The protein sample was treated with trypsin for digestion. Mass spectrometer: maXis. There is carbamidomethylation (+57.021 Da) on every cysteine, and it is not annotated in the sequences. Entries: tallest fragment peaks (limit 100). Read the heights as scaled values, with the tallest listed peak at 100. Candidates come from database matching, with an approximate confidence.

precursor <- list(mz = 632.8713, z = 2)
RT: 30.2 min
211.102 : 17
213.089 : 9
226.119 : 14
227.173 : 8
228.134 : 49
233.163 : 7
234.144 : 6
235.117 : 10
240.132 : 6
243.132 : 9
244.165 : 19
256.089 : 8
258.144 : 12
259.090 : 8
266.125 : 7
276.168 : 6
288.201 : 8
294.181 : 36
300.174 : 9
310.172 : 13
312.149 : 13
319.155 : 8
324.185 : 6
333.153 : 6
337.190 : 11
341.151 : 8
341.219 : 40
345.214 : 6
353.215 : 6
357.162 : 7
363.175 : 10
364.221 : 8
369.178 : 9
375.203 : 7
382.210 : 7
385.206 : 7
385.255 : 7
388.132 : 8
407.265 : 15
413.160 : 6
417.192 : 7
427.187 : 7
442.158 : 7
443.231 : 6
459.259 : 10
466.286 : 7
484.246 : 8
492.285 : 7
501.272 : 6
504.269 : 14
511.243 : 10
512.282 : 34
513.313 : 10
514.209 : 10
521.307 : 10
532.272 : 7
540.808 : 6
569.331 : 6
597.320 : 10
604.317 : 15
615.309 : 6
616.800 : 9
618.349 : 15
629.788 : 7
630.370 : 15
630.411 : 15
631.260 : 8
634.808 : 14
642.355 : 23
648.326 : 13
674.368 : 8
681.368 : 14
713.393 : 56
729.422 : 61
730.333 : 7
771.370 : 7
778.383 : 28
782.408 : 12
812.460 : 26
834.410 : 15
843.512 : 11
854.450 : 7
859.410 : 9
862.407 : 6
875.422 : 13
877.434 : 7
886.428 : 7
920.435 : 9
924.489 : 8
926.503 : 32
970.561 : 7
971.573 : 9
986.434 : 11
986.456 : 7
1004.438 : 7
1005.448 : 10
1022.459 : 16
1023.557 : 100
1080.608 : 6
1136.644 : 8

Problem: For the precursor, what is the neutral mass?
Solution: With 1.00728 as the proton mass, (m/z − 1.00728) × 2 = 1263.728 Da.

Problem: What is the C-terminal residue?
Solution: Arginine, i.e. R.

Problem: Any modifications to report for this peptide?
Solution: Nope.

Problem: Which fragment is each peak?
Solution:
- y3, 385.255
- y4, 513.313
- y5, 642.355
- y6, 713.393
- y7, 812.460
- y8, 926.503
- y9, 1023.557
- y9++, 512.282
- y10, 1136.644
- int PNVA, 382.210

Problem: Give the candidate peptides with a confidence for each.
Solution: KLPNVAEQLPR (almost certain)